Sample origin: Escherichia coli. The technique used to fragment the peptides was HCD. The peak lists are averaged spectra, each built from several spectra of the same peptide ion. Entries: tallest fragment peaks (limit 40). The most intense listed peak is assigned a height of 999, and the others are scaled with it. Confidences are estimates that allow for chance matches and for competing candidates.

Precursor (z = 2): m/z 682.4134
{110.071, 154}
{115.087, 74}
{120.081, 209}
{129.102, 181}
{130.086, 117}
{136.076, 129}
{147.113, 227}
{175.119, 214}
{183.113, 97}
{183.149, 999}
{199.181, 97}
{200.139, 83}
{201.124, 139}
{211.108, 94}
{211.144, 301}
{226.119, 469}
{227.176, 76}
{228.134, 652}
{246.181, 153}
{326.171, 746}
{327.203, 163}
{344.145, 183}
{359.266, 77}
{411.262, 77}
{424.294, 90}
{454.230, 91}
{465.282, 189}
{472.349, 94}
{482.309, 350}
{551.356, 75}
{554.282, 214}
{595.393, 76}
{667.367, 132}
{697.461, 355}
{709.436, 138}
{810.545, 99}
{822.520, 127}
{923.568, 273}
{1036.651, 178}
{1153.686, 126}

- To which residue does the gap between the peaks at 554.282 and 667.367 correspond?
  Peak-to-peak difference 113.085; matches leucine or isoleucine (L/I), residue mass 113.084.

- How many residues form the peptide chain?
  It contains 12 residues.

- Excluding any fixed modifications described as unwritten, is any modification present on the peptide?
  No reportable modification.

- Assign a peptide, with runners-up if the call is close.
  1) PLDIDLPQLIVK 0.99

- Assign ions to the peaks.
  129.102	y_1-H2O
130.086	y_1-NH3
147.113	y_1
183.149	a_2
199.181	int. LI-CO
211.144	b_2
226.119	int. PQ
227.176	int. LI
246.181	y_2
326.171	b_3
344.145	int. DID
359.266	y_3
454.230	int. DLPQ
472.349	y_4
551.356	int. PQLIV
554.282	b_5
667.367	b_6
697.461	y_6
810.545	y_7
1153.686	y_10

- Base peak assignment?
  Assignment for m/z 183.149: a_2, i.e. the first 2 residues (PL), charge 1+, minus CO.

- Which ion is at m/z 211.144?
  It is b_2 at m/z 211.144: the first 2 residues (PL), charge 1+.

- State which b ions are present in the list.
  b2, b3, b5 and b6.

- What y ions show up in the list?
  y1, y2, y3, y4, y6, y7 and y10.